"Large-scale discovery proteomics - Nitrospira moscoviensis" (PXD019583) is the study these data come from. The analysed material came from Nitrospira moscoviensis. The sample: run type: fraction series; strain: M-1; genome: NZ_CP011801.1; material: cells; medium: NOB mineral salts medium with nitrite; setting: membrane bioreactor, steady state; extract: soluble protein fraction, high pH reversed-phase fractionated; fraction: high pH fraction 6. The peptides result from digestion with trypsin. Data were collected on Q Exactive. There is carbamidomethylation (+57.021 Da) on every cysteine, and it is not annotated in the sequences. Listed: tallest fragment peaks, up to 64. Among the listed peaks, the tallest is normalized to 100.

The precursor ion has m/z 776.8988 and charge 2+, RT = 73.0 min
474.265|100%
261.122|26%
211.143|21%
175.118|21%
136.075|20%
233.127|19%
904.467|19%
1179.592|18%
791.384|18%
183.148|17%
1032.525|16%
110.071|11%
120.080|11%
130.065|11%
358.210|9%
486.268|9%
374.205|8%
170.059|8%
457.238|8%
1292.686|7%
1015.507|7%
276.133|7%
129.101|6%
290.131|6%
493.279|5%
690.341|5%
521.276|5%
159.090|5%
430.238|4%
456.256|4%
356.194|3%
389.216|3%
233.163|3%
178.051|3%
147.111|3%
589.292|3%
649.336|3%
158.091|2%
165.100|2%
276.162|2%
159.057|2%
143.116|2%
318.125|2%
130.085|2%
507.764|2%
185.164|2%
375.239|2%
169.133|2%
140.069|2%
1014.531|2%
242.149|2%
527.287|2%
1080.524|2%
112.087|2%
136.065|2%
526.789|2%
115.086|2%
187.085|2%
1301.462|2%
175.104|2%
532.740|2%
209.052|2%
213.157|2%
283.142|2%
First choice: YPLFQLTTDPTTR
Reliability: very strong, 99%
Mass error: -6.6 ppm
Intensity explained: 80%
Backbone bonds with an ion: 10 of 12
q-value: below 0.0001
From protein: Band 7 domain-containing protein (NITMOv2_1147, A0A0K2G9F0)
Protein positions: 135-147
Taxon: Nitrospira moscoviensis
Observed mass: 1551.783 Da
Stretches of unproven order: Y1-P2, P10-T11
Labelled peaks: y4 (474.27) | b2 (261.12) | internal-PL (211.14) | y1 (175.12) | Y immonium (136.08) | a2 (233.13) | y8 (904.47) | y10 (1179.59) | y7 (791.38) | internal-PL-CO (183.15) | y9 (1032.53) | F immonium (120.08) | internal-PLF (358.21) | internal-PLFQ (486.27) | b3 (374.21) | y4-NH3 (457.24) | y11 (1292.69) | y9-NH3 (1015.51) | internal-FQ (276.13) | a4 (493.28) | y6 (690.34) | b4 (521.28) | y4-H2O (456.26) | b3-H2O (356.19) | internal-LFQ (389.22) | y5 (589.29) | b5 (649.34) | y1-NH3 (158.09) | y2 (276.16) | internal-TTD (318.13) | y9-H2O²⁺ (507.76) | internal-QL (242.15) | R-NH3 immonium (112.09)